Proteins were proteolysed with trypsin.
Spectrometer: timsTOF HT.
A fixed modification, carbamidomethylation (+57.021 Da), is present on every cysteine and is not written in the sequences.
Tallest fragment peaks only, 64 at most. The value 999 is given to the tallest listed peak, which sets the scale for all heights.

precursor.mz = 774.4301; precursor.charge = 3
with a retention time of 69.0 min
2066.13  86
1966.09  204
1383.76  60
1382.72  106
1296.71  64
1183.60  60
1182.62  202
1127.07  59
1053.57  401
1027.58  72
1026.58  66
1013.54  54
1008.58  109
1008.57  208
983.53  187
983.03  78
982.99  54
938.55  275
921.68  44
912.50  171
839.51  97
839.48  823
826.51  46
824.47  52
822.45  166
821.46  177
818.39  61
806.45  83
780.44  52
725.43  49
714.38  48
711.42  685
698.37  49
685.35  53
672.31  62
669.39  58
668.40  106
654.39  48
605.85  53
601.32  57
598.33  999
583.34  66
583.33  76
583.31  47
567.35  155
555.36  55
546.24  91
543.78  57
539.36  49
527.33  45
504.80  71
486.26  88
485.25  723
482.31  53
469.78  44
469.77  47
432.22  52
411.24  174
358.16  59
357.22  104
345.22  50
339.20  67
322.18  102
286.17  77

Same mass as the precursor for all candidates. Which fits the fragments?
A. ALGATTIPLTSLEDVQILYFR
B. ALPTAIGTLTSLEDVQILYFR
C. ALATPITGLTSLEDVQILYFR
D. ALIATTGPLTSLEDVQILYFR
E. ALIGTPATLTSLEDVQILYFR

C
The b and y ion matches total 13 for A, 14 for B, 18 for C, 13 for D and 13 for E.

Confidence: 99%
Fragment matches: 322.18 y2+, 485.25 y3+, 598.33 y4+, 711.42 y5+, 839.48 y6+, 938.55 y7+, 469.78 y7++, 1053.57 y8+, 1182.62 y9+, 1382.72 y11+, 983.03 y17++, 2066.13 y18+, 357.22 b4+, 567.35 b6+, 668.40 b7+, 725.43 b8+, 1026.58 b11+, 1383.76 b14+, 822.45 y6-NH3+, 339.20 b4-H2O+, 1008.57 b11-H2O+, 358.16 int LED, 583.34 int PITGLT, 1027.58 b11+ isotope